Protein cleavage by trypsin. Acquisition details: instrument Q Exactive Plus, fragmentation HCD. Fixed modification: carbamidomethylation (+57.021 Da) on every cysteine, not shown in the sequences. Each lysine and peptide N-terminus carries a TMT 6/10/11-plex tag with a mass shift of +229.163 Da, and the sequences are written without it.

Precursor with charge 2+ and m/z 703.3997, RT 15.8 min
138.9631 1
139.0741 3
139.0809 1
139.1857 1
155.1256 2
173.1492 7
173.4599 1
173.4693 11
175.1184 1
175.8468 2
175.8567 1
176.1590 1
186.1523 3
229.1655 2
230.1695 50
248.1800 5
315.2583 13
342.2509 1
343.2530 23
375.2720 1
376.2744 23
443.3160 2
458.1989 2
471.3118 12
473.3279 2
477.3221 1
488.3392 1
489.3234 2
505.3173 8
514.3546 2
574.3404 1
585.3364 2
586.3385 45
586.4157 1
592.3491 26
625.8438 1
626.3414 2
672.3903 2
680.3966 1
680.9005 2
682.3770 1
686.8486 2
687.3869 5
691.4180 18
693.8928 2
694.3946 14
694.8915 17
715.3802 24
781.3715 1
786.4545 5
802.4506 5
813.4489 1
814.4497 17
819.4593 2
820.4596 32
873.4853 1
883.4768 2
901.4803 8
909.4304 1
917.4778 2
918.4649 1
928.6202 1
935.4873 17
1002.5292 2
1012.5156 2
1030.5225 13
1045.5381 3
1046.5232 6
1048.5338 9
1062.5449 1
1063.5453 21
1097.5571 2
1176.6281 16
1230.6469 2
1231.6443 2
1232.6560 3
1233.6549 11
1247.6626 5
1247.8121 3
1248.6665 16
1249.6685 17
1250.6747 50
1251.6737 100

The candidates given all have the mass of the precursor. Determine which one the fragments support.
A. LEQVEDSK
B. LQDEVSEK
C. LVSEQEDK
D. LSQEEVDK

B, namely LQDEVSEK.

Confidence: 99%
Explained peaks:
m/z 230.17: cleaved tag
m/z 315.26: a1
m/z 343.25: b1
m/z 376.27: y1
m/z 443.32: a2
m/z 471.31: b2
m/z 505.32: y2
m/z 574.34: y3-H2O
m/z 586.34: b3
m/z 592.35: y3
m/z 687.39: a4
m/z 691.42: y4
m/z 694.39: parent-H2O²⁺
m/z 694.89: parent-NH3²⁺
m/z 715.38: b4
m/z 786.45: a5
m/z 802.45: y5-H2O
m/z 814.45: b5
m/z 820.46: y5
m/z 873.49: a6
m/z 883.48: b6-H2O
m/z 901.48: b6
m/z 917.48: y6-H2O
m/z 918.46: y6-NH3
m/z 935.49: y6
m/z 1002.53: a7
m/z 1012.52: b7-H2O
m/z 1030.52: b7
m/z 1045.54: y7-H2O
m/z 1046.52: y7-NH3
m/z 1063.55: y7